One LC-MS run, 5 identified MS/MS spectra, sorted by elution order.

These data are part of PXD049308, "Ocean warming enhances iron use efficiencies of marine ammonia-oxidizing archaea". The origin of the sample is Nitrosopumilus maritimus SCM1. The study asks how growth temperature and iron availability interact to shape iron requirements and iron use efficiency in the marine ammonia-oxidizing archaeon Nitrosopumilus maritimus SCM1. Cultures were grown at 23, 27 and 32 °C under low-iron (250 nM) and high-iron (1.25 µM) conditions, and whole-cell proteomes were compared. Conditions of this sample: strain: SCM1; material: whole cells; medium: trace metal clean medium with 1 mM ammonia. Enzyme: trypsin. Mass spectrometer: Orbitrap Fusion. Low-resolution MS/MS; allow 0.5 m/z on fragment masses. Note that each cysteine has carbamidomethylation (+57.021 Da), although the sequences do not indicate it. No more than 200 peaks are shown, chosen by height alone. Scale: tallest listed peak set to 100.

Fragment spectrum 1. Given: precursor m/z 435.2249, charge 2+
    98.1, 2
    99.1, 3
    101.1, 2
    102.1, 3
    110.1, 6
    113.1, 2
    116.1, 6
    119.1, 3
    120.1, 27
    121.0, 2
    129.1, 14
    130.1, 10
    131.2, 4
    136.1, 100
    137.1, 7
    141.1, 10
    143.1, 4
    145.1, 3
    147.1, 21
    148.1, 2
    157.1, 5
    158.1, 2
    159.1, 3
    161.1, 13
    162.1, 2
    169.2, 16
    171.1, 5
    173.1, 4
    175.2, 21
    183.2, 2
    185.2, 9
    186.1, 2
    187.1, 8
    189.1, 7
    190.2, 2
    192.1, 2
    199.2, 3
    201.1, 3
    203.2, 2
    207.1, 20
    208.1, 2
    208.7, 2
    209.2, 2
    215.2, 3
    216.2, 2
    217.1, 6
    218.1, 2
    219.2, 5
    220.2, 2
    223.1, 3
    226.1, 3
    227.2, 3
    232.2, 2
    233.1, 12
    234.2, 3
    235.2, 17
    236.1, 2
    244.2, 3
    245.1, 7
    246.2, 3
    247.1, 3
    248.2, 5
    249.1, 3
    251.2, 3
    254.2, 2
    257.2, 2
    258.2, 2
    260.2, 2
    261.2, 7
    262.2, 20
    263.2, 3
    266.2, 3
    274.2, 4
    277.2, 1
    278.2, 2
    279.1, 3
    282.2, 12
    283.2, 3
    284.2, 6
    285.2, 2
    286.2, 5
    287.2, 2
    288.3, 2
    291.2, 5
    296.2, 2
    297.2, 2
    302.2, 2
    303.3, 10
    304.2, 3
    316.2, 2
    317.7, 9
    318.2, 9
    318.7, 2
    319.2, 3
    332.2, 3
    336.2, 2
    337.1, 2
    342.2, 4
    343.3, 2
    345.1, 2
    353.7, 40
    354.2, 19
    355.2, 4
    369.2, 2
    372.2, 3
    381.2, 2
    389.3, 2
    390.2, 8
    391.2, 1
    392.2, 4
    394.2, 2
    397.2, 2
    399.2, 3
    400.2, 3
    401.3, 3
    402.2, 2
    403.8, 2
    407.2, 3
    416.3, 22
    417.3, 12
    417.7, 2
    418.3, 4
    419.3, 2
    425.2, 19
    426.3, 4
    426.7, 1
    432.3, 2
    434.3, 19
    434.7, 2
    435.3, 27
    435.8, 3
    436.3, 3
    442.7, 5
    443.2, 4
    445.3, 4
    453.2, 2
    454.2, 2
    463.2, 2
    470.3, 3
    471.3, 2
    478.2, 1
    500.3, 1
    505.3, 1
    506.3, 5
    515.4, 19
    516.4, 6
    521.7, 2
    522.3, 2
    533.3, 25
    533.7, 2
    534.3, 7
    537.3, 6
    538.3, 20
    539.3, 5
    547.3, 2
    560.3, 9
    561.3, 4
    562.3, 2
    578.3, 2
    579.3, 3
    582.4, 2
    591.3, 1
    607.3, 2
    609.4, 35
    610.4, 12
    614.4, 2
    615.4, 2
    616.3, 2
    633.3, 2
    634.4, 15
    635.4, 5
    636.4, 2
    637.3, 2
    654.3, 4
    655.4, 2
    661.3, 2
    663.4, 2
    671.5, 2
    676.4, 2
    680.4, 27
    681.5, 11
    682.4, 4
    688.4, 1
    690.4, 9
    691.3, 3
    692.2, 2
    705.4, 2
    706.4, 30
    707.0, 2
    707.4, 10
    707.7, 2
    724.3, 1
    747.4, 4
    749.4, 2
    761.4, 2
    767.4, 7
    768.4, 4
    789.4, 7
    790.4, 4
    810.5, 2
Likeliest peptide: YPALYDK, probability 99%
Identified fragments: 129.1 is y1-H2O | 147.1 is y1 | 233.1 is a2 | 261.2 is b2 | 262.2 is y2 | 332.2 is b3 | 353.7 is y6^2 | 407.2 is y3-H2O | 425.2 is y3 | 445.3 is b4 | 538.3 is y4 | 539.3 is y4 isotope | 609.4 is y5 | 610.4 is y5 isotope | 706.4 is y6

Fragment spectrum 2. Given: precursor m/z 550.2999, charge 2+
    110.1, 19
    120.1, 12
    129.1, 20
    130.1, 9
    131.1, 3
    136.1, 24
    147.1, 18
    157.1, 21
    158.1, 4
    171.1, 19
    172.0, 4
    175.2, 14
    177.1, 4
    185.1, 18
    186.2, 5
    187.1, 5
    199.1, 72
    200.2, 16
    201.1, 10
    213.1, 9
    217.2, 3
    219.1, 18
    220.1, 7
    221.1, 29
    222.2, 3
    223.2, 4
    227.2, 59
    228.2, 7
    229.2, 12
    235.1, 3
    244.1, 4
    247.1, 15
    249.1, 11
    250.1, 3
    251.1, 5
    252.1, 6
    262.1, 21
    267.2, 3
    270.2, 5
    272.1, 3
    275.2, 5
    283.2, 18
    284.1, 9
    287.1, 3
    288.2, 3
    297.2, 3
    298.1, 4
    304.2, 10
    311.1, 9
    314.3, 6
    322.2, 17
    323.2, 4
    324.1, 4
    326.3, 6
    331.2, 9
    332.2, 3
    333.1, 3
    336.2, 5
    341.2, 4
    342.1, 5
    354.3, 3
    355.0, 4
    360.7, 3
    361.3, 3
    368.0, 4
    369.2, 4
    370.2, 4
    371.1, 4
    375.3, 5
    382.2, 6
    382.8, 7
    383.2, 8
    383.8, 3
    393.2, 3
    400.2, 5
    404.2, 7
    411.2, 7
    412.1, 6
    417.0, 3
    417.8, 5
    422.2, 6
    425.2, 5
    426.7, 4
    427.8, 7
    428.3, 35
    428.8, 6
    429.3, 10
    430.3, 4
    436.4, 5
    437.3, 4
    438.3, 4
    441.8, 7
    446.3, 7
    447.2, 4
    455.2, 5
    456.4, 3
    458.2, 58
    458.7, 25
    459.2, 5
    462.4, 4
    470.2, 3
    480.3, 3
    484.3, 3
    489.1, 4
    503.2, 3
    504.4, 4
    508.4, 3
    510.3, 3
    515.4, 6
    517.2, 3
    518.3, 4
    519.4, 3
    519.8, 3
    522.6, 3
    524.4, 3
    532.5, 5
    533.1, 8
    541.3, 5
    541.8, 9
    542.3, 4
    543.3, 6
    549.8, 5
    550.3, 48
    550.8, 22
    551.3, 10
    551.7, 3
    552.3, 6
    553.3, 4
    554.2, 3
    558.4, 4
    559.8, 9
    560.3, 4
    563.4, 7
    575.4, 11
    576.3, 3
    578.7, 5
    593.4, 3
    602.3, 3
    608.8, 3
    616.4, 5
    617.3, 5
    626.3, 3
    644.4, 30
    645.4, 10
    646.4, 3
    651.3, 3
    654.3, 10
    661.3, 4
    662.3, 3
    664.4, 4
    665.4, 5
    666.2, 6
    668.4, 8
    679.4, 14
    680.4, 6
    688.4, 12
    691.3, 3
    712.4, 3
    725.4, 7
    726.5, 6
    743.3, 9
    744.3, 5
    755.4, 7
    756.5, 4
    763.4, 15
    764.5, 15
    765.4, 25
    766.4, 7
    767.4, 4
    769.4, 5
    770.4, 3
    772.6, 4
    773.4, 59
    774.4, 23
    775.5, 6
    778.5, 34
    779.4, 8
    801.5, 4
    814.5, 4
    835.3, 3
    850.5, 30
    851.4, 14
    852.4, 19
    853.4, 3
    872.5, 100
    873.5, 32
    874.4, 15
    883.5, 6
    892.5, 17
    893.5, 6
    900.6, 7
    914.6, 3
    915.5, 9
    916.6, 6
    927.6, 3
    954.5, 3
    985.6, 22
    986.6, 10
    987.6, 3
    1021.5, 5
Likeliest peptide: ALHNAFALDK, probability 99%
Identified fragments: 110.1 is imm H | 120.1 is imm F | 129.1 is y1-H2O | 147.1 is y1 | 157.1 is a2 | 185.1 is b2 | 262.1 is y2 | 304.2 is b3-H2O | 322.2 is b3 | 375.3 is y3 | 446.3 is y4 | 458.2 is y8^2 | 593.4 is y5 | 654.3 is b6 | 725.4 is b7 | 778.5 is y7 | 779.4 is y7 isotope | 915.5 is y8 | 916.6 is y8 isotope

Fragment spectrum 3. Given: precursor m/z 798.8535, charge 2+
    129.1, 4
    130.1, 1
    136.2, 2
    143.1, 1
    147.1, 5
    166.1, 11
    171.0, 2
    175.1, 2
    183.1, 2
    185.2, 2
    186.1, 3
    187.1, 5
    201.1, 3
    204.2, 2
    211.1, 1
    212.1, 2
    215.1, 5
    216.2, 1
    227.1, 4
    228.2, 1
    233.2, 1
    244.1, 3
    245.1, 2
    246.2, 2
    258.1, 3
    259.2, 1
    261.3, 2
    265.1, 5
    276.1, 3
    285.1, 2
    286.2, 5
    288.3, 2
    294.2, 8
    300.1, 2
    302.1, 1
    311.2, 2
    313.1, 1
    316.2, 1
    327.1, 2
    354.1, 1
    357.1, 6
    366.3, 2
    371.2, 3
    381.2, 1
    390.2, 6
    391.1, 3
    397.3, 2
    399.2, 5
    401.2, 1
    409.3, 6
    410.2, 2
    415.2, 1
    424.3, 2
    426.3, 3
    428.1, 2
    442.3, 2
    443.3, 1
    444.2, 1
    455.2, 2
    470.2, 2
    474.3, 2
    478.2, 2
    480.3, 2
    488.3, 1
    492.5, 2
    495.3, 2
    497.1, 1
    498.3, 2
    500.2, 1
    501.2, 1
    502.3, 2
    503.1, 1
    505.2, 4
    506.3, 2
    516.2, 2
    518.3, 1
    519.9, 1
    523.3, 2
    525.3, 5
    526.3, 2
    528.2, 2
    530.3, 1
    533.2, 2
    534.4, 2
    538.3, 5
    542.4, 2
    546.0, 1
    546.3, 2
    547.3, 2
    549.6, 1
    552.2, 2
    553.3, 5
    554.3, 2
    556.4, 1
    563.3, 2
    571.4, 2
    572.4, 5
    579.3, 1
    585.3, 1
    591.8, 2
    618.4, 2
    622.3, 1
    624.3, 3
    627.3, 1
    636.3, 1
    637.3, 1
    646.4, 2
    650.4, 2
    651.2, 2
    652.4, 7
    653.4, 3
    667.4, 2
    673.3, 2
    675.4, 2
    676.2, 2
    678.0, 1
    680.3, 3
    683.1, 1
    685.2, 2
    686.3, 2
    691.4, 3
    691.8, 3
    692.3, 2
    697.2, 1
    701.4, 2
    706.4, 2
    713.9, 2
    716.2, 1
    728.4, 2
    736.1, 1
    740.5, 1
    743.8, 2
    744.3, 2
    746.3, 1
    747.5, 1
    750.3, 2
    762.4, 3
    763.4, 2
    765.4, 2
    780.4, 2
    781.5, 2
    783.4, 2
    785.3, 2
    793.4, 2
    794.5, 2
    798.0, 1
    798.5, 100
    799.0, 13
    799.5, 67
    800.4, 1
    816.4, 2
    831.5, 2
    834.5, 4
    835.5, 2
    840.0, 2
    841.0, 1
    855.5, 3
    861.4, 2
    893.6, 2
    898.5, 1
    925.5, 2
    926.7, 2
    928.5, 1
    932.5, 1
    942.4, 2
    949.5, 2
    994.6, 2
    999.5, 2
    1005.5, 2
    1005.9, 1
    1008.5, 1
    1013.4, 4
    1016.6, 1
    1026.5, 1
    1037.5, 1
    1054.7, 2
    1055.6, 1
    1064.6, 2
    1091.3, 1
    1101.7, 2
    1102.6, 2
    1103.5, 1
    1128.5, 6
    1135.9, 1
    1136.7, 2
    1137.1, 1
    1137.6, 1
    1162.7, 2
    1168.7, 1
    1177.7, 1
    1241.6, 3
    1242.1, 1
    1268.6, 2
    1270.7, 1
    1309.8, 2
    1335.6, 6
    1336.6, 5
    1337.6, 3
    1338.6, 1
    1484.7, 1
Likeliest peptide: AVDIATDTEGEETVM[Oxidation], probability 90%
Identified fragments: 143.1 is a2 | 166.1 is y1 | 171.0 is b2 | 258.1 is a3 | 265.1 is y2 | 286.2 is b3 | 366.3 is y3 | 381.2 is b4-H2O | 399.2 is b4 | 442.3 is a5 | 470.2 is b5 | 495.3 is y4 | 553.3 is b6-H2O | 554.3 is b6-H2O isotope | 571.4 is b6 | 624.3 is y5 | 686.3 is b7 | 1026.5 is y9

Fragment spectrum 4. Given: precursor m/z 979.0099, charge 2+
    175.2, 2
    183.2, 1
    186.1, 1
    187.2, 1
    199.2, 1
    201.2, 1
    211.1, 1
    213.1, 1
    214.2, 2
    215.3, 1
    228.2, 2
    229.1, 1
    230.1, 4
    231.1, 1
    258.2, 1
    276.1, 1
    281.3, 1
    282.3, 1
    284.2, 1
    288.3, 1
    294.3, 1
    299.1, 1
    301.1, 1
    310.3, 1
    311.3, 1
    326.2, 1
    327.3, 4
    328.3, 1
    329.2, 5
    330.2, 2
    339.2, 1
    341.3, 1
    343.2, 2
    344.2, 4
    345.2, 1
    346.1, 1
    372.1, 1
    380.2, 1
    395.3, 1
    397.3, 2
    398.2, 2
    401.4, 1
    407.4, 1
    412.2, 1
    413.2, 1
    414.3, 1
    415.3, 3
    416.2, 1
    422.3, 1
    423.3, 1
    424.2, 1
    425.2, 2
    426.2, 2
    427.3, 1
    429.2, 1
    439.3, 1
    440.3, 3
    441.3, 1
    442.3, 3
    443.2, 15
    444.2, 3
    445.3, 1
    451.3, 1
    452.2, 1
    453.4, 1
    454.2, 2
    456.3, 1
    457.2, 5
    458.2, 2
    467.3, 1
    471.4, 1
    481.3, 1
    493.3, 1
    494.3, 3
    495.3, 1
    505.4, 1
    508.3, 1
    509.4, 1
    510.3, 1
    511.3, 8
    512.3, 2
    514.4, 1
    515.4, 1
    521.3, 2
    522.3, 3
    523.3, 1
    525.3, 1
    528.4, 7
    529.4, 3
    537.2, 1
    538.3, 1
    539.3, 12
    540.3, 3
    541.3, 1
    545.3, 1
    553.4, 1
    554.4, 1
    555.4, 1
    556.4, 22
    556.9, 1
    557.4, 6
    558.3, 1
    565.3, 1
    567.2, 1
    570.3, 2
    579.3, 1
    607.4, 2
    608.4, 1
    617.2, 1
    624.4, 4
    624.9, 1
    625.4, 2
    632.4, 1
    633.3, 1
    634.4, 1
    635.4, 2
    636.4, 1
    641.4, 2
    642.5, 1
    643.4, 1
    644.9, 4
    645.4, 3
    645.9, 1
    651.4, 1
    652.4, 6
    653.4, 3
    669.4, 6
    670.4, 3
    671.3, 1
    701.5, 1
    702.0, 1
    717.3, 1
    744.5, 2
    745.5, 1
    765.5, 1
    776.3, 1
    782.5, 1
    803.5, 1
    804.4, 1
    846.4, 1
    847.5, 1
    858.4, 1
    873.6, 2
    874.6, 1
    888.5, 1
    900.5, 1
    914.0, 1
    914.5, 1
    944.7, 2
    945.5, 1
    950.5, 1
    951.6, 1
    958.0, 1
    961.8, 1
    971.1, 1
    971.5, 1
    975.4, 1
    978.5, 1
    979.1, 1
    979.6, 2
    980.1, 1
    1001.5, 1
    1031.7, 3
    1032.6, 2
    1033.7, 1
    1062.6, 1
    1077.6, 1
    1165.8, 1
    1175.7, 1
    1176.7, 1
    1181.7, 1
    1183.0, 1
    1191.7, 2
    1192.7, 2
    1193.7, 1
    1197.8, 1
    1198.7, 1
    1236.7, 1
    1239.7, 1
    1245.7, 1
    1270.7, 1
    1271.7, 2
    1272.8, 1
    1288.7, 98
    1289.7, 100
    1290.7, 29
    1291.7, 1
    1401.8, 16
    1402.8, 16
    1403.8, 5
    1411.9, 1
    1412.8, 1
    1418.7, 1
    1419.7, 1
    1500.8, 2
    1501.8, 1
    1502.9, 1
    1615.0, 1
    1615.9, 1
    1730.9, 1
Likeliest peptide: INDNVIPCSAETELLLR, probability 99%
Identified fragments: 228.2 is b2 | 343.2 is b3 | 440.3 is b4-NH3 | 441.3 is b4-NH3 isotope | 457.2 is b4 | 458.2 is b4 isotope | 528.4 is a5 | 539.3 is b5-NH3 | 540.3 is b5-NH3 isotope | 556.4 is b5 | 641.4 is a6 | 644.9 is y11^2 | 652.4 is b6-NH3 | 653.4 is b6-NH3 isotope | 669.4 is b6 | 670.4 is b6 isotope | 944.7 is y8 | 945.5 is y8 isotope | 1031.7 is y9 | 1032.6 is y9 isotope | 1191.7 is y10 | 1192.7 is y10 isotope | 1271.7 is y11-NH3 | 1272.8 is y11-NH3 isotope | 1288.7 is y11 | 1289.7 is y11 isotope | 1401.8 is y12 | 1402.8 is y12 isotope

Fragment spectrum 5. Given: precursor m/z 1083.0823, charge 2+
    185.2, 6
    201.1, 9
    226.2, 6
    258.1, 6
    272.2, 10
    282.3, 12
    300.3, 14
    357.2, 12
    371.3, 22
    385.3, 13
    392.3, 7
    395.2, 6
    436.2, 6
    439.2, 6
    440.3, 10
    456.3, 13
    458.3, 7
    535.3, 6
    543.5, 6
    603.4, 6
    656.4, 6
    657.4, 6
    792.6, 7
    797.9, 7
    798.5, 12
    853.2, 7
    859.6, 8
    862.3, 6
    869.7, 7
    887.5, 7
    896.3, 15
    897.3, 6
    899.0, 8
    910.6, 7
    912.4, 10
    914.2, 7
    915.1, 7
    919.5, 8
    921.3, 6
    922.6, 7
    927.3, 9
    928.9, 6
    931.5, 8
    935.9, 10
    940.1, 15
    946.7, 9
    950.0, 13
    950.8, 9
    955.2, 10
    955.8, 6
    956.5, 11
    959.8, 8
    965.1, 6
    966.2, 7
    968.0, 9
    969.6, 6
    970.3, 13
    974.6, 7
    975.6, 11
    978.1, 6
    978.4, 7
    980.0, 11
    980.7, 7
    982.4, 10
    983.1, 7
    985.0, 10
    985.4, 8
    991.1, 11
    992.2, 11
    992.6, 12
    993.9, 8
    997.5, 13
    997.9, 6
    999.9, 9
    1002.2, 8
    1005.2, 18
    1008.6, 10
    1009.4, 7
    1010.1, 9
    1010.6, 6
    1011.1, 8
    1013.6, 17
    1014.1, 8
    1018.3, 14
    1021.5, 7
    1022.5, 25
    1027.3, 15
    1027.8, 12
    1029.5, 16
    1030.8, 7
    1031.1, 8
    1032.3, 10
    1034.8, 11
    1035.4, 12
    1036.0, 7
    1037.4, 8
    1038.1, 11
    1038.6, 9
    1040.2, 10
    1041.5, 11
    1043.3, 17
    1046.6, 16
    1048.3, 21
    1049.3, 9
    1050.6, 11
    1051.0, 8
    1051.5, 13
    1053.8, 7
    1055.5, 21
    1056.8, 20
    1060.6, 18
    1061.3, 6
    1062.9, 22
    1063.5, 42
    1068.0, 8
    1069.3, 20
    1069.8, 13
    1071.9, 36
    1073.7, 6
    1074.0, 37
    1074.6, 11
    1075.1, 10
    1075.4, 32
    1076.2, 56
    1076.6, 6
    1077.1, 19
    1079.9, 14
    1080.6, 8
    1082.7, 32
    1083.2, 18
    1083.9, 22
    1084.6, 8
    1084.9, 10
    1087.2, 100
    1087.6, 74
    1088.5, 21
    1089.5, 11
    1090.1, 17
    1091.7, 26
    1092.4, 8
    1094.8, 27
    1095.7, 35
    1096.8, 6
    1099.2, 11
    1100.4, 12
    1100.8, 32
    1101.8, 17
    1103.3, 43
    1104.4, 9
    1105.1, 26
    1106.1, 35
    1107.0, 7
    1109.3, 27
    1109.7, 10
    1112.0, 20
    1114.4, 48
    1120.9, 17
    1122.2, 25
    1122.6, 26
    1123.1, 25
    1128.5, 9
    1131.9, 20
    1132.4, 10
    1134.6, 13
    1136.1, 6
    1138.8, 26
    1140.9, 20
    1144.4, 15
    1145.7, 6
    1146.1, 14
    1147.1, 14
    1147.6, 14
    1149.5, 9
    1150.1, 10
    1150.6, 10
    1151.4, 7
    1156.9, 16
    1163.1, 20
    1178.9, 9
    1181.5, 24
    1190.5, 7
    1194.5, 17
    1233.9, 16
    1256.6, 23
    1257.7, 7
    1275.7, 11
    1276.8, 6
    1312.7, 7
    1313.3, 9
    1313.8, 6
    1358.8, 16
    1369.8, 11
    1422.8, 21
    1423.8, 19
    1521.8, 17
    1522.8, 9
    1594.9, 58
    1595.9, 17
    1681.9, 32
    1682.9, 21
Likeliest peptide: VSLAISPQIFSSDFLDNALK, probability 90%
Identified fragments: 272.2 is a3 | 282.3 is b3-H2O | 300.3 is b3 | 371.3 is b4 | 456.3 is a5 | 656.4 is y6-NH3 | 797.9 is y14^2 | 1022.5 is y9 | 1038.6 is b10-H2O | 1074.0 is precursor-H2O^2 | 1109.7 is y10 | 1256.6 is y11 | 1257.7 is y11 isotope | 1369.8 is y12 | 1594.9 is y14 | 1595.9 is y14 isotope | 1681.9 is y15 | 1682.9 is y15 isotope